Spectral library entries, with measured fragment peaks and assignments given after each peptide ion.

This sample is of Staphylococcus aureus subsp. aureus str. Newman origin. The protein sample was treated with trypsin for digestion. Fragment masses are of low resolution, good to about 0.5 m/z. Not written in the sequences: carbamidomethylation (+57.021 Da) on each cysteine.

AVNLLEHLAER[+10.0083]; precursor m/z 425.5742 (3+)
- 143.1 = 3
- 157.1 = 1
- 169.1 = 1
- 171.1 = 4 = b2+
- 185.2 = 2 = y1+
- 256.3 = 1
- 285.2 = 1
- 354.3 = 1
- 382.7 = 3 = y6++
- 390.0 = 3
- 397.2 = 3
- 401.8 = 3
- 407.2 = 5
- 416.5 = 10
- 417.3 = 3
- 439.2 = 7 = y7++
- 479.7 = 2
- 484.2 = 5
- 485.0 = 2
- 495.8 = 8 = y8++
- 510.3 = 2
- 532.9 = 4
- 544.4 = 4
- 545.8 = 27 = b10++
- 552.8 = 100 = y9++
- 569.4 = 2
- 581.4 = 12
- 602.4 = 3 = y10++
- 607.9 = 2
- 635.5 = 1
- 678.5 = 2
- 679.5 = 1
- 682.5 = 3
- 735.5 = 1
- 736.5 = 1
Posterior probability: 99%

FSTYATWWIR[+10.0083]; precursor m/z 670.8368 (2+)
- 298.3 = 6 = y2+
- 318.2 = 8 = b3-H2O+
- 353.2 = 11
- 470.3 = 6
- 484.3 = 17 = y3+
- 534.3 = 5
- 535.8 = 16
- 544.8 = 100 = y8-H2O++
- 553.6 = 10
- 557.7 = 8
- 567.4 = 8
- 570.4 = 5 = b5+
- 635.4 = 6
- 643.7 = 11
- 652.7 = 52
- 653.4 = 12 = b6-H2O+ or y4-NH3+
- 658.6 = 6
- 662.0 = 13 = prec-H2O++
- 714.5 = 13
- 727.6 = 6
- 760.6 = 6
- 771.5 = 40 = y5+
- 780.4 = 6
- 785.5 = 13
- 821.5 = 5
- 839.4 = 9 = b7-H2O+
- 842.6 = 41 = y6+
- 857.5 = 5 = b7+
- 861.3 = 5
- 862.1 = 8
- 898.9 = 5
- 906.2 = 10
- 914.6 = 5
- 970.6 = 5
- 988.6 = 8 = y7-NH3+
- 1001.6 = 14
- 1005.5 = 17 = y7+
- 1059.7 = 10
- 1106.7 = 14 = y8+
- 1114.7 = 11
Posterior probability: 99%

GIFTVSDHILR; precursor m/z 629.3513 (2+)
- 288.2 = 9 = y2+
- 401.3 = 20 = y3+ or b4-H2O+
- 419.4 = 12 = b4+
- 438.7 = 9
- 462.1 = 10
- 471.0 = 17 = y8++
- 500.4 = 22 = b5-H2O+
- 518.3 = 11 = b5+
- 538.5 = 28 = y4+
- 544.5 = 95 = y9++
- 554.5 = 21
- 602.9 = 25
- 611.4 = 36
- 612.5 = 16
- 614.6 = 17
- 617.6 = 23
- 620.2 = 90 = prec-H2O++
- 653.5 = 16 = y5+
- 702.8 = 11
- 704.5 = 13
- 717.7 = 13
- 718.6 = 12
- 725.6 = 9
- 737.3 = 12
- 740.5 = 100 = y6+
- 741.5 = 10 = y6+ isotope
- 785.0 = 10
- 796.7 = 9
- 801.0 = 13
- 813.3 = 9
- 814.5 = 10
- 830.7 = 9
- 838.7 = 10
- 839.7 = 37 = y7+
- 887.5 = 14
- 913.8 = 14
- 914.7 = 10
- 940.7 = 29 = y8+
- 1030.7 = 18
- 1087.8 = 10 = y9+
Posterior probability: 99%